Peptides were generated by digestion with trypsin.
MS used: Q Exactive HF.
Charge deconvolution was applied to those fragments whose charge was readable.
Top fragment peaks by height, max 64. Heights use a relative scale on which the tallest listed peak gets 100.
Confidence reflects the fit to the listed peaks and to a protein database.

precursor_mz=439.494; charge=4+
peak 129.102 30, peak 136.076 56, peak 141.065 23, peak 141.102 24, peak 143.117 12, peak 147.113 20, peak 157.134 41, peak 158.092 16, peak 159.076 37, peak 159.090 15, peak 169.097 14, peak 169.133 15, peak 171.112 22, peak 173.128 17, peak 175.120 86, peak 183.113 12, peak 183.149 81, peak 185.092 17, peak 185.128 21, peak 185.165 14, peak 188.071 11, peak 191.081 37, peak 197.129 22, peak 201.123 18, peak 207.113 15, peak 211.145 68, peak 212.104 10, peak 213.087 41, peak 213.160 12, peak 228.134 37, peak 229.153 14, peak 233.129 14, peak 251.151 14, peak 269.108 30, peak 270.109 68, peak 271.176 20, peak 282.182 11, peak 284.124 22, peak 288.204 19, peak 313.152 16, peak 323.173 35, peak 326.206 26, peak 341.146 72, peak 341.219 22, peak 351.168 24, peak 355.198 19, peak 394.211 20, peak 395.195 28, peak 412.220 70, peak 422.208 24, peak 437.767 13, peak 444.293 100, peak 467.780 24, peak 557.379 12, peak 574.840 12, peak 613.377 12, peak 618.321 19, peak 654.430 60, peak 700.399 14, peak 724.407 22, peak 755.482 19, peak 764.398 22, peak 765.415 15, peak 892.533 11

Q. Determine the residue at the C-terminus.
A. R, that is, arginine.

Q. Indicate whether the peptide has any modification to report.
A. No, nothing to report.

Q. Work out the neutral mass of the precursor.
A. Neutral mass: 1753.947 Da; formula: (m/z − 1.00728) × 4.

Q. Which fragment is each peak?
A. 157.134 (a2), 158.092 (y1-NH3), 175.120 (y1), 185.128 (b2), 271.176 (y2-NH3), 284.124 (internal-ADP), 288.204 (y2), 437.767 (y8-H2O 2+), 444.293 (y4), 557.379 (y5), 654.430 (y6), 755.482 (y7), 892.533 (y8)

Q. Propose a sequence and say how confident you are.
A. LADPDTLHHTPIGVLR
Match confidence: 99%
Not ruled out: n/a

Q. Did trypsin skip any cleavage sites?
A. The peptide contains none.

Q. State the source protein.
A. 2-oxoglutarate oxidoreductase subunit KorB (korB, A0ABY3Z4E1), residues 308 to 323.

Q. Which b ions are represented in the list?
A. b2.

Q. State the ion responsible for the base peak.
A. Assignment for m/z 444.293: y4, i.e. the last 4 residues (GVLR), charge 1+.